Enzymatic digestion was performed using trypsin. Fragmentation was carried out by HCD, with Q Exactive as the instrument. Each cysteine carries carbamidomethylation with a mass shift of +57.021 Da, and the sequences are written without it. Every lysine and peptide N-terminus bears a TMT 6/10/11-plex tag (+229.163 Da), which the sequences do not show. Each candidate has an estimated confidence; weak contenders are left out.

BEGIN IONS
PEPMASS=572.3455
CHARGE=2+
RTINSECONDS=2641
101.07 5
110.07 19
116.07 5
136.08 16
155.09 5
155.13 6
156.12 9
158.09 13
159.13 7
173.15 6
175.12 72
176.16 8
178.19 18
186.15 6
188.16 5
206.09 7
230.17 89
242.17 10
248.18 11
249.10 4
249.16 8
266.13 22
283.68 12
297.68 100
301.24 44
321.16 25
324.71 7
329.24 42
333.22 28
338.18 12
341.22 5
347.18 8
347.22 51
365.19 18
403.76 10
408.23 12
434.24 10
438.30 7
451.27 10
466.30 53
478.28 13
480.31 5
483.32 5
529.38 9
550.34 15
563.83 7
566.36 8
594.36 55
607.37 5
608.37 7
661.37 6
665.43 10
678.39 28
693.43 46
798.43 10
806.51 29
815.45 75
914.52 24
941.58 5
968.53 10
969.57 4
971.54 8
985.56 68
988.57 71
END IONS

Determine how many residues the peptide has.
Peptide length = 7 residues.

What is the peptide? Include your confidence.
{"VHQVLYR": "very high, 99%"}

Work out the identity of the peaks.
175.12 [y1], 338.18 [y2], 451.27 [y3], 550.34 [y4], 678.39 [y5], 815.45 [y6], 408.23 [y6^2+], 329.24 [b1], 466.30 [b2], 594.36 [b3], 693.43 [b4], 347.22 [b4^2+], 806.51 [b5], 403.76 [b5^2+], 969.57 [b6], 158.09 [y1-NH3], 321.16 [y2-NH3], 434.24 [y3-NH3], 661.37 [y5-NH3], 798.43 [y6-NH3], 301.24 [a1], 438.30 [a2], 566.36 [a3], 665.43 [a4], 941.58 [a6], 563.83 [parent-NH3^2+], 266.13 [int. HQ], 341.22 [int. QVL], 365.19 [int. HQV], 478.28 [int. HQVL], 101.07 [immonium Q], 110.07 [immonium H], 136.08 [immonium Y], 230.17 [intact tag]

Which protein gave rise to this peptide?
Thiosulfate sulfurtransferase (TST, Q16762), residues 2 to 8.

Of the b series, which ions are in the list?
b1, b2, b3, b4, b5 and b6.

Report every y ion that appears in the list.
y1, y2, y3, y4, y5 and y6.

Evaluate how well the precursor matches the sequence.
Calculated m/z 572.3454 implies an error of +0.1 ppm.